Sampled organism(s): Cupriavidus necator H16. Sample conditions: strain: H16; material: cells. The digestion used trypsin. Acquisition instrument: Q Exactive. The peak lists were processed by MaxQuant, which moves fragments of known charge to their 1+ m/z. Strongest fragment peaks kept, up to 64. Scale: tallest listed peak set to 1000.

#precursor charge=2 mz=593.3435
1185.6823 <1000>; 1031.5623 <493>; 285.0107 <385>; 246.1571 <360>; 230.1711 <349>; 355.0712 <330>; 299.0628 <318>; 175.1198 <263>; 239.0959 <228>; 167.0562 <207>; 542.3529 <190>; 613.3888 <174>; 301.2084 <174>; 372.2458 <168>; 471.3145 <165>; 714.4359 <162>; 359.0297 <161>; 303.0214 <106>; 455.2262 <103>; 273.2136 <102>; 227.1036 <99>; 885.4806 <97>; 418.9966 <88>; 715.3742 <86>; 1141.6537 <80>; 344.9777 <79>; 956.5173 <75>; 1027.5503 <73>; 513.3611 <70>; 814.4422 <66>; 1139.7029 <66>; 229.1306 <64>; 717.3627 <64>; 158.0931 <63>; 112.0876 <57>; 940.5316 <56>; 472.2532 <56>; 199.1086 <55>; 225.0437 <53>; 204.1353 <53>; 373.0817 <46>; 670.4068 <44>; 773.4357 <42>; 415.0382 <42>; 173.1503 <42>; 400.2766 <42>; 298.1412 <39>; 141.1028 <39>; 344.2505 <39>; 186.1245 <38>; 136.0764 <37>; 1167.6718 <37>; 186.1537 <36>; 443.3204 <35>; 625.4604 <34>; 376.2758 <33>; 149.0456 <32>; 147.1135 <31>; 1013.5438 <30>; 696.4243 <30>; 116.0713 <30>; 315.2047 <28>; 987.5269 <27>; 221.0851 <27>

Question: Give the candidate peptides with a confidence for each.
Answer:
1. [TMT6plex]-AAVAATPEAR 99%

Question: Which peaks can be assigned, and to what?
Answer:
m/z 1185.6823: precursor
m/z 246.1571: y2
m/z 230.1711: whole tag
m/z 175.1198: y1
m/z 542.3529: b4
m/z 613.3888: b5
m/z 301.2084: b1
m/z 372.2458: b2
m/z 471.3145: b3
m/z 714.4359: b6
m/z 455.2262: y4-NH3
m/z 273.2136: a1
m/z 885.4806: y9
m/z 715.3742: y7
m/z 814.4422: y8
m/z 229.1306: y2-NH3
m/z 158.0931: y1-NH3
m/z 112.0876: imm. R-NH3
m/z 940.5316: b8
m/z 472.2532: y4
m/z 298.1412: int PEA
m/z 344.2505: a2
m/z 443.3204: a3
m/z 696.4243: b6-H2O

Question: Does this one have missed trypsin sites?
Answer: There are none.

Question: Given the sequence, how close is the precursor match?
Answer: The error is +0.7 ppm, given a calculated m/z of 593.3431.